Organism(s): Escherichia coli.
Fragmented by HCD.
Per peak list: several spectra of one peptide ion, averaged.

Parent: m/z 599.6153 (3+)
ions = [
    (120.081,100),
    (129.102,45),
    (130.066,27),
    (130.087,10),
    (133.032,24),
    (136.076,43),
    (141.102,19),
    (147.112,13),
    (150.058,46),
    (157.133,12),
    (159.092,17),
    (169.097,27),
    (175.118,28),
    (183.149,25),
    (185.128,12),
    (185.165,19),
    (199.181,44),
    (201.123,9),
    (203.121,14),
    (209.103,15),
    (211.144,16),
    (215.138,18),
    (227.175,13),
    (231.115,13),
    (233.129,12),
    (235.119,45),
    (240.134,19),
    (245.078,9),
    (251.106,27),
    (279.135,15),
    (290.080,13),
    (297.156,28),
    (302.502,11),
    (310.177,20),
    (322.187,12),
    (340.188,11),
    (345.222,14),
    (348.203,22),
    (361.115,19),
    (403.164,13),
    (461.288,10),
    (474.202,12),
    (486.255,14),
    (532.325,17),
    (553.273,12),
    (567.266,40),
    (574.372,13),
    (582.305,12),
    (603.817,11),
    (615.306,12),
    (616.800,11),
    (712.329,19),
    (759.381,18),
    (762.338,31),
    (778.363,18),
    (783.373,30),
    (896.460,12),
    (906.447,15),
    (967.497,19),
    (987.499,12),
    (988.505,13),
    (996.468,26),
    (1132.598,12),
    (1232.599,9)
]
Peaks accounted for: y1 (150.058), y2 (251.106), b4 (486.255), b6 (778.363), b8 (996.468), b9++ (567.266), b10 (1232.599), b10++ (616.800), b2-H2O (240.134), b4-NH3++ (235.119), immonium F (120.081), immonium Y (136.076), immonium W (159.092)
Proposed sequence: KEIDEYFAHVWQTM (prob. 99%)
Molecular formula: C83H117N19O24S
Calculated mass: 1795.8240 Da
Intensity explained: 32%
Bonds covered: 7 of 13
Source protein: L-serine dehydratase 1 (sdaA, P16095)
Location: 203-216
Order not fixed by the main ion series: K1-D4, E5-Y6, F7-A8, W11-Q12